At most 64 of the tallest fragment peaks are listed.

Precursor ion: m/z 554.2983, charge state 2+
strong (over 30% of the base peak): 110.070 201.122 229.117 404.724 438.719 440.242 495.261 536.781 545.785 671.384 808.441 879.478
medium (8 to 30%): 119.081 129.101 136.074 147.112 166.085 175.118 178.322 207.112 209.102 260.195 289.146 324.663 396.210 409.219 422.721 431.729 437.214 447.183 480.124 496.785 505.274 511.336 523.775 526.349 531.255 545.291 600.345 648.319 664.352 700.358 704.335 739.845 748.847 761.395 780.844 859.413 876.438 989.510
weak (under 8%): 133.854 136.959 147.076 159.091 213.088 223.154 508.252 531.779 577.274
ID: LDAHAAVASPR
Certainty: weak, 50%
Also possible: LDHAAAVASPR (very weak, 25%)
Fragment ions (first sequence):
y1 +R: 175.118
y6: 600.345
y7 +A: 671.384
y8 +H: 808.441
y8++: 404.724
y9 +A: 879.478
y9++: 440.242
b2 +LD: 229.117
b4 +AH: 437.214
b5 +A: 508.252
y8-NH3++: 396.210
y9-NH3++: 431.729
a2: 201.122
a4: 409.219
precursor-H2O++: 545.291
precursor-NH3++: 545.785
internal AH: 209.102
H immonium: 110.070

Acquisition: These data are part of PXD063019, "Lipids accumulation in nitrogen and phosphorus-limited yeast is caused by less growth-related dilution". Species in the dataset: Yarrowia lipolytica and Rhodotorula toruloides. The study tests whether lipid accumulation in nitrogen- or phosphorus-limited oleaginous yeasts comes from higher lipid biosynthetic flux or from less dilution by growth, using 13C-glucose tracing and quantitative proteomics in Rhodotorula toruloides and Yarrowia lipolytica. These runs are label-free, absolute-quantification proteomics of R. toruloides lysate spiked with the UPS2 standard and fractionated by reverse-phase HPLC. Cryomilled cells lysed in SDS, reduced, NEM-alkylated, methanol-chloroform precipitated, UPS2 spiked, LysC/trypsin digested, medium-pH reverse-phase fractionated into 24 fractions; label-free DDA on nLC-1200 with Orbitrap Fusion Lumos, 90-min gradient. The sample: strain: IFO0880; material: cells; method: label-free data-dependent acquisition, Orbitrap Fusion Lumos. Proteins were proteolysed with trypsin. The fragmentation method was HCD.